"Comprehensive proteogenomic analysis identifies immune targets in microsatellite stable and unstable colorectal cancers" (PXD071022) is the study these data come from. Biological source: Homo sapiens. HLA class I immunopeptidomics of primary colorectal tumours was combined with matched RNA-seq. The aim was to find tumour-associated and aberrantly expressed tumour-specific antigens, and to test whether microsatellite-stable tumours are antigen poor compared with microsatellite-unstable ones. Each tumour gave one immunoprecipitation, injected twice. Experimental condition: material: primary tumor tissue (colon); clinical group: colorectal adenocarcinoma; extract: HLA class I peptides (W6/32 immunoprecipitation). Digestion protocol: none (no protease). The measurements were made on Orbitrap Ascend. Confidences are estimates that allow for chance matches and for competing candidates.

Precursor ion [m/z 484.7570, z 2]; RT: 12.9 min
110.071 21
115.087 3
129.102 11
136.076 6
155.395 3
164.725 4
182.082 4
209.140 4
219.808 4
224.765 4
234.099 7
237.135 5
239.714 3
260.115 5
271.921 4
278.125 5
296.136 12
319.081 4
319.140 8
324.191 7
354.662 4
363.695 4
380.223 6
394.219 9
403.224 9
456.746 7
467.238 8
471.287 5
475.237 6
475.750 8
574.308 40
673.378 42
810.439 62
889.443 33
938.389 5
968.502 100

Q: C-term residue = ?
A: The residue is tyrosine (Y).

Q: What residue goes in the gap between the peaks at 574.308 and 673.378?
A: That is a gap of 99.070, so it matches valine (V) (residue mass 99.068).

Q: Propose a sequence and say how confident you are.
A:
* GTHVVRHY (0.99)

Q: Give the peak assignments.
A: imm. H = 110.07; imm. Y = 136.08; y1 = 182.08; int HV-CO = 209.14; int HV = 237.14; b3-H2O = 278.13; b3 = 296.14; y2 = 319.14; b7^2 = 394.22; y3 = 475.24; p-H2O^2 = 475.75; y4 = 574.31; y5 = 673.38; y6 = 810.44; p = 968.50

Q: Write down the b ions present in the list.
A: b3 and b7.